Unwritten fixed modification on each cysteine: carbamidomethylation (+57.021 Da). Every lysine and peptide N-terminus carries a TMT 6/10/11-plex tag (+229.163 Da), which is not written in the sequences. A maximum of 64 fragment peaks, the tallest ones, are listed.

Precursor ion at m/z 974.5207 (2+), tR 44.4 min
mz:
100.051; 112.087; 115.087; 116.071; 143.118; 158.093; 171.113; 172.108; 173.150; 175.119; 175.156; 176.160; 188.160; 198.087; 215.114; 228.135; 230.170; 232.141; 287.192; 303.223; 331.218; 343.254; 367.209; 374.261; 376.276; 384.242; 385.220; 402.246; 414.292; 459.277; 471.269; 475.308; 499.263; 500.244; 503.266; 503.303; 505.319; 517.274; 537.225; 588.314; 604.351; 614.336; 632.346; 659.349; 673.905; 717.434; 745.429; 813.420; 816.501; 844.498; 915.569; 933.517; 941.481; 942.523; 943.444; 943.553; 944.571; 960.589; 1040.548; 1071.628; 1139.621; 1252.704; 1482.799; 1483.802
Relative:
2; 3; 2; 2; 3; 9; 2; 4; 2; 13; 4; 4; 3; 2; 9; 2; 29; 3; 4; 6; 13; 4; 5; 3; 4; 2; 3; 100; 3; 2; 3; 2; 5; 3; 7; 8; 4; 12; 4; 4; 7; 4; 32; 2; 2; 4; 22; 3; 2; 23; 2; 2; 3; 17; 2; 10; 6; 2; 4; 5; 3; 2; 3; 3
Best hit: TATEIVVQM(+15.99)AAAN(+0.98)GIGR
Probability: 0.99
Chemical formula: C79[13C]4H143N22[15N]O28S; Precursor error: -1.5 ppm; Bonds covered: 12 of 16; Protein match: Phosphoglucomutase-like protein 5 (Pgm5, Q8BZF8); Neutral mass: 1947.027 Da; Order not fixed by the main ion series: A2-T3, V7-Q8, M9-A10, G14-I15
Assignments:
ion	m/z
R-NH3 immonium	112.087
internal-GI-CO	143.118
y1-NH3	158.093
internal-GI	171.113
y1	175.119
y2-NH3	215.114
internal-VQ	228.135
whole tag	230.170
y2	232.141
a1	303.223
b1	331.218
a2	374.261
b2-H2O	384.242
y4-NH3	385.220
y4	402.246
a3	475.308
y5-NH3	500.244
b3	503.303
y5	517.274
y6	588.314
a4	604.351
b4-H2O	614.336
b4	632.346
y7	659.349
a5	717.434
b5	745.429
y9-CH4SO	813.420
a6	816.501
b6	844.498
y10-CH4SO	941.481
p-CH4SO 2+	942.523
y11-CH4SO	1040.548
b8	1071.628
y12-CH4SO	1139.621
y13-CH4SO	1252.704
y15-CH4SO	1482.799
y15-CH4SO 13C	1483.802

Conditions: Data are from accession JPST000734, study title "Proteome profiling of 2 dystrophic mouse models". The sample under study is from Mus musculus. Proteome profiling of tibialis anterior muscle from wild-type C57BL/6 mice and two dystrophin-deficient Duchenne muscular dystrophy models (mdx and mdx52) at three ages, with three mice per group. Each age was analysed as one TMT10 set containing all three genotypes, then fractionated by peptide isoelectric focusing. Recorded for this sample: strain: C57BL/6 background; material: tibialis anterior muscle; health: mixed: healthy and Duchenne muscular dystrophy models; multiplexed genotypes: wild type, mdx, mdx52 (3 mice each); fraction: IEF fraction 21. Digested with trypsin. The instrument was Q Exactive, and the fragmentation method was HCD.